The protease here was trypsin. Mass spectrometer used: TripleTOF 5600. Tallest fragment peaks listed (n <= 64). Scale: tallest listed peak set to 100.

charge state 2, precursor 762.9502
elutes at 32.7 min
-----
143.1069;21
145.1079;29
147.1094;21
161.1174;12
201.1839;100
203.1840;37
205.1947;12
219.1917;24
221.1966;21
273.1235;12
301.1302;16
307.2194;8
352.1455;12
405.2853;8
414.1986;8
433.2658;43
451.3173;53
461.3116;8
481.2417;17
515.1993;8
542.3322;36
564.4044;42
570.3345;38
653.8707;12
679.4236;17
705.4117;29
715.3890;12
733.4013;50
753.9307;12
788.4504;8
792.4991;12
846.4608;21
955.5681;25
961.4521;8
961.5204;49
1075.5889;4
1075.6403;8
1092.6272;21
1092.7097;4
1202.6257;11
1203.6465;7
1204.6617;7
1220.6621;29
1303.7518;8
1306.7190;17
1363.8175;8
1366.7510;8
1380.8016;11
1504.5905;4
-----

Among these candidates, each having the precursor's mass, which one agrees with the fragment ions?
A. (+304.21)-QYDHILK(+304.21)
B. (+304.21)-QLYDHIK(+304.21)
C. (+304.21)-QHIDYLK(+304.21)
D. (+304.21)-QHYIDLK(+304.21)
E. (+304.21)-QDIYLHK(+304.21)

D
Matched fragment ions of the b and y series: 5 for A, 5 for B, 7 for C, 11 for D and 3 for E.

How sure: very strong
Peak labels: {"y_1": 451.3173, "y_2": 564.4044, "y_3": 679.4236, "y_4": 792.4991, "y_5": 955.5681, "y_6": 1092.6272, "b_1": 433.2658, "b_2": 570.3345, "b_3": 733.4013, "b_4": 846.4608, "b_5": 961.5204, "y_6-NH3": 1075.5889, "b_3-H2O": 715.3890, "a_2": 542.3322, "a_3": 705.4117, "prec-H2O++": 753.9307}